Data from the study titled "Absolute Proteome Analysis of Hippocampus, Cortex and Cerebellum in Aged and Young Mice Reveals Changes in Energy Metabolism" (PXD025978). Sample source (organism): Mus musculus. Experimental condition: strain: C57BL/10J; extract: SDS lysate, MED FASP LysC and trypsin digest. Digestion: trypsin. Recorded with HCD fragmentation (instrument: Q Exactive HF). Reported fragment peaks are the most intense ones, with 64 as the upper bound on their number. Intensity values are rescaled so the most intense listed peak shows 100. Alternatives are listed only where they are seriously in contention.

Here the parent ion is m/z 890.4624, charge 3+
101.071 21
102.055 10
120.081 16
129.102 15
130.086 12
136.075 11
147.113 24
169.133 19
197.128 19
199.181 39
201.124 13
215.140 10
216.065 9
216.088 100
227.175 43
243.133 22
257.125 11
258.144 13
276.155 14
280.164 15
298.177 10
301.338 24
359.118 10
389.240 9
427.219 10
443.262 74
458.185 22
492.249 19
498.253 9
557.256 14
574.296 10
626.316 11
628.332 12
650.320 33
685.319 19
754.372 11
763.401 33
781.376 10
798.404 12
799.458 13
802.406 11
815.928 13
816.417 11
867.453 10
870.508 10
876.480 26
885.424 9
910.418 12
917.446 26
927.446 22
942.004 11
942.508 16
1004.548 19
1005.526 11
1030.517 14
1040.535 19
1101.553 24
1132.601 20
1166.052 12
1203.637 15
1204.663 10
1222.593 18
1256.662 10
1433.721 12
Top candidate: QDDVVQLELPVTEAQQLLSACIEK
Assignment confidence: almost certain, 99%
Elemental formula: C115H193N29O41S; Monoisotopic mass: 2668.3629 Da; Precursor mass error: +0.9 ppm; Intensity explained: 43%; Bond coverage: 18 of 23; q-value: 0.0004; Protein match: Dual E2 ubiquitin-conjugating enzyme/E3 ubiquitin-protein ligase BIRC6 (Birc6, O88738); Residues: 160-183; Taxon: Mus musculus; Precursor neutral mass: 2668.365 Da
Matched peaks:
101.071 21 a1+
102.055 10 Imm-E
120.081 16 unknown
129.102 15 y1-H2O+
130.086 12 y1-NH3+
136.075 11 unknown
147.113 24 y1+
169.133 19 unknown
197.128 19 unknown
199.181 39 unknown
201.124 13 unknown
215.140 10 unknown
216.065 9 unknown
216.088 100 unknown
227.175 43 unknown
243.133 22 unknown
257.125 11 unknown
258.144 13 y2-H2O+
276.155 14 y2+
280.164 15 int. PVT-H2O
298.177 10 int. PVT
301.338 24 unknown
359.118 10 b3+
389.240 9 y3+
427.219 10 int. PVTE
443.262 74 unknown
458.185 22 b4+
492.249 19 y4+
498.253 9 int. PVTEA
557.256 14 b5+
574.296 10 unknown
626.316 11 int. PVTEAQ
628.332 12 unknown
650.320 33 y6+
685.319 19 b6+
754.372 11 unknown
763.401 33 y7+
781.376 10 b7-NH3+
798.404 12 b7+
799.458 13 unknown
802.406 11 unknown
815.928 13 unknown
816.417 11 unknown
867.453 10 unknown
870.508 10 unknown
876.480 26 y8+
885.424 9 unknown
910.418 12 b8-NH3+
917.446 26 unknown
927.446 22 b8+
942.004 11 unknown
942.508 16 unknown
1004.548 19 y9+
1005.526 11 unknown
1030.517 14 unknown
1040.535 19 b9+
1101.553 24 unknown
1132.601 20 y10+
1166.052 12 unknown
1203.637 15 y11+
1204.663 10 y22-H2O++
1222.593 18 unknown
1256.662 10 unknown
1433.721 12 y13+